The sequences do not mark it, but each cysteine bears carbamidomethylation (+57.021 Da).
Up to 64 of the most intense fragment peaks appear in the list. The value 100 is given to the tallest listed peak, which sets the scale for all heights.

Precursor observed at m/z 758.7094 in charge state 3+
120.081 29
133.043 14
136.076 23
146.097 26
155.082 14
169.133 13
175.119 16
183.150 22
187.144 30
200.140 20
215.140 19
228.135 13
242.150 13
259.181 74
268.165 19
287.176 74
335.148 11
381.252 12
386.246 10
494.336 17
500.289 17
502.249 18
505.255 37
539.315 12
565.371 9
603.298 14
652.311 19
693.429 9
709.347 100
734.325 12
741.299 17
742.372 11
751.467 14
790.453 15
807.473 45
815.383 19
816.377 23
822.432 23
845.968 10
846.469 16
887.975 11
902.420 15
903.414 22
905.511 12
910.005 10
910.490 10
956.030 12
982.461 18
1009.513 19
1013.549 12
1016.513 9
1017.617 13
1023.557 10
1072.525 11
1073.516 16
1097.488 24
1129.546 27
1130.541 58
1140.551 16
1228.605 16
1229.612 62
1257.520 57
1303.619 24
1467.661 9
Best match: GPILLAQNPICDCLGFGICR - almost certain, 99%
Modified residues: only the fixed ones
Calculated mass: 2273.1119 Da
Share of listed intensity explained: 36%
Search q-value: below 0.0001
Source protein: Polynucleotide 5'-hydroxyl-kinase NOL9 (Nol9, Q3TZX8)
Protein's organism: Mus musculus
Precursor neutral mass: 2273.106 Da
Fragment annotation: immonium F 120.081; immonium C(cam) 133.043; b2 155.082; y1 175.119; b3 268.165; y2 335.148; b4 381.252; b5 494.336; y4 505.255; b6 565.371; b7 693.429; y6 709.347; y12^2 734.325; b8-NH3 790.453; b8 807.473; y7 822.432; y8 982.461; b10 1017.617; y9 1097.488; y10 1257.520; y12 1467.661

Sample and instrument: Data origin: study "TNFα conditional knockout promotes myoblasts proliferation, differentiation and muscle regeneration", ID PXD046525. Material from Mus musculus was analysed. The study asks how loss of TNFα in muscle affects myoblast differentiation and which proteins in the TNFα pathway change. Primary myoblasts from floxed control and TNFα conditional knockout mice were differentiated for 2 days, and their nuclear and cytoplasmic proteins were profiled separately. Sample details: material: primary myoblasts; genotype: floxed control (Tnf flox); time: 2 days differentiation; extract: nuclear protein fraction. enzyme=trypsin. The instrument in this experiment was Orbitrap Exploris 480; ions were fragmented by HCD.